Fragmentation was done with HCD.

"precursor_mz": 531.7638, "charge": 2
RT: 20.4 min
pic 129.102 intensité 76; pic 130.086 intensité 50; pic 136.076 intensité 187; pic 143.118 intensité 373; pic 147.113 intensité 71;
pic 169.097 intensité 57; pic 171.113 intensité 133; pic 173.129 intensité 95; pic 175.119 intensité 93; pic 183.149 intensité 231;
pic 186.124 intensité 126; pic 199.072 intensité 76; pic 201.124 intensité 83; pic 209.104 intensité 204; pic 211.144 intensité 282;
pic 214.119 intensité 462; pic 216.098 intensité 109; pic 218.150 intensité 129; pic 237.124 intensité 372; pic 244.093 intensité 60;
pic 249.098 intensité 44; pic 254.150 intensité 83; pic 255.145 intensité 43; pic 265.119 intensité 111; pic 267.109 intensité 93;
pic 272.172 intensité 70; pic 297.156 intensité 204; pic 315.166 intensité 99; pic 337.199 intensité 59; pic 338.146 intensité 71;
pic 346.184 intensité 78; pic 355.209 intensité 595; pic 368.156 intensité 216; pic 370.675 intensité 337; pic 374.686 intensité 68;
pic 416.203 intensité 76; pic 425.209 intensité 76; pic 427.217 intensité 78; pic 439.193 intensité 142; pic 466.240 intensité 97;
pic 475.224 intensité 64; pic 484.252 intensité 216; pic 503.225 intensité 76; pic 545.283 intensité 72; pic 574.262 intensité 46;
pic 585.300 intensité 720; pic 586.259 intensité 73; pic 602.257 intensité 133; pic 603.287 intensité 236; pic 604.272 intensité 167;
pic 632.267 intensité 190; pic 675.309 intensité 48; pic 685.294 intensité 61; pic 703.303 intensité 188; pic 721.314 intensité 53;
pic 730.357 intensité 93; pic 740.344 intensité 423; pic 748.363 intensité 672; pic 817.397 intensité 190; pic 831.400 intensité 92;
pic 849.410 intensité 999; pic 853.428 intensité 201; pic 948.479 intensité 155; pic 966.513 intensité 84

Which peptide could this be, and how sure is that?
(carb)-AVTYTEHAK (confident, 99%)

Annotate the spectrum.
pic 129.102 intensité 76 [y1-18]; pic 130.086 intensité 50 [y1-17]; pic 136.076 intensité 187 [immonium Y]; pic 143.118 intensité 373 [?]; pic 147.113 intensité 71 [y1];
pic 169.097 intensité 57 [?]; pic 171.113 intensité 133 [?]; pic 173.129 intensité 95 [?]; pic 175.119 intensité 93 [?]; pic 183.149 intensité 231 [?];
pic 186.124 intensité 126 [a2]; pic 199.072 intensité 76 [?]; pic 201.124 intensité 83 [y2-17]; pic 209.104 intensité 204 [HA internal]; pic 211.144 intensité 282 [?];
pic 214.119 intensité 462 [b2]; pic 216.098 intensité 109 [?]; pic 218.150 intensité 129 [y2]; pic 237.124 intensité 372 [TY-28 internal]; pic 244.093 intensité 60 [?];
pic 249.098 intensité 44 [EH-18 internal]; pic 254.150 intensité 83 [?]; pic 255.145 intensité 43 [?]; pic 265.119 intensité 111 [TY internal]; pic 267.109 intensité 93 [EH internal];
pic 272.172 intensité 70 [?]; pic 297.156 intensité 204 [b3-18]; pic 315.166 intensité 99 [b3]; pic 337.199 intensité 59 [y3-18]; pic 338.146 intensité 71 [EHA internal];
pic 346.184 intensité 78 [?]; pic 355.209 intensité 595 [y3]; pic 368.156 intensité 216 [TEH internal]; pic 370.675 intensité 337 [?]; pic 374.686 intensité 68 [y6(2+)];
pic 416.203 intensité 76 [y7-18(2+)]; pic 425.209 intensité 76 [y7(2+)]; pic 427.217 intensité 78 [?]; pic 439.193 intensité 142 [TEHA internal]; pic 466.240 intensité 97 [y4-18];
pic 475.224 intensité 64 [?]; pic 484.252 intensité 216 [y4]; pic 503.225 intensité 76 [?]; pic 545.283 intensité 72 [?]; pic 574.262 intensité 46 [?];
pic 585.300 intensité 720 [y5]; pic 586.259 intensité 73 [?]; pic 602.257 intensité 133 [?]; pic 603.287 intensité 236 [?]; pic 604.272 intensité 167 [?];
pic 632.267 intensité 190 [?]; pic 675.309 intensité 48 [?]; pic 685.294 intensité 61 [?]; pic 703.303 intensité 188 [?]; pic 721.314 intensité 53 [?];
pic 730.357 intensité 93 [y6-18]; pic 740.344 intensité 423 [?]; pic 748.363 intensité 672 [y6]; pic 817.397 intensité 190 [?]; pic 831.400 intensité 92 [y7-18];
pic 849.410 intensité 999 [y7]; pic 853.428 intensité 201 [?]; pic 948.479 intensité 155 [y8]; pic 966.513 intensité 84 [?]

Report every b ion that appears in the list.
b2 and b3.